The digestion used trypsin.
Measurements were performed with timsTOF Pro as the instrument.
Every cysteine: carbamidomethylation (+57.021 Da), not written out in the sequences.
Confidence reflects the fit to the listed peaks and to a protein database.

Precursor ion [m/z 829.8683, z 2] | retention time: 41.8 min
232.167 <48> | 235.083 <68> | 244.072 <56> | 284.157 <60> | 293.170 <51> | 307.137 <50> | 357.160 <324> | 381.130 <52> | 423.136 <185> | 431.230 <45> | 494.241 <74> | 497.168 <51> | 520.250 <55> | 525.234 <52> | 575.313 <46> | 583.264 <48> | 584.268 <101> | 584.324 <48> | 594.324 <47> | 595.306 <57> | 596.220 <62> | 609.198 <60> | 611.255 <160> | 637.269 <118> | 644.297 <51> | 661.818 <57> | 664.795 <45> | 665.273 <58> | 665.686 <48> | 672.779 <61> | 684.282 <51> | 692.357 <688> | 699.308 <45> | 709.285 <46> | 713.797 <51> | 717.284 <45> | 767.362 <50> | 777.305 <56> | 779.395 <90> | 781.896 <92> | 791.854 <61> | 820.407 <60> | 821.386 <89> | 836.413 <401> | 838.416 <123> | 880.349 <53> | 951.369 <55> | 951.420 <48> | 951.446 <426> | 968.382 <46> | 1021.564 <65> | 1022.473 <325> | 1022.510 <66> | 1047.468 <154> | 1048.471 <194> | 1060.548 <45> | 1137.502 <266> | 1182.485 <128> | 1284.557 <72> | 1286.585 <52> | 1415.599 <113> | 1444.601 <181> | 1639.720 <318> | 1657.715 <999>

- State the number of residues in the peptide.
  Residues: 15.

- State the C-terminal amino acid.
  Lysine, written K.

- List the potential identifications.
  LTCFDADGSPPSTYK
Confidence: near certain, 99%

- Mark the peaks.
  595.306 y5
692.357 y6
779.395 y7
836.413 y8
951.446 y9
1022.473 y10
1137.502 y11
1284.557 y12
1444.601 y13
637.269 b5
880.349 b8
713.797 y13-18^2
357.160 b3-18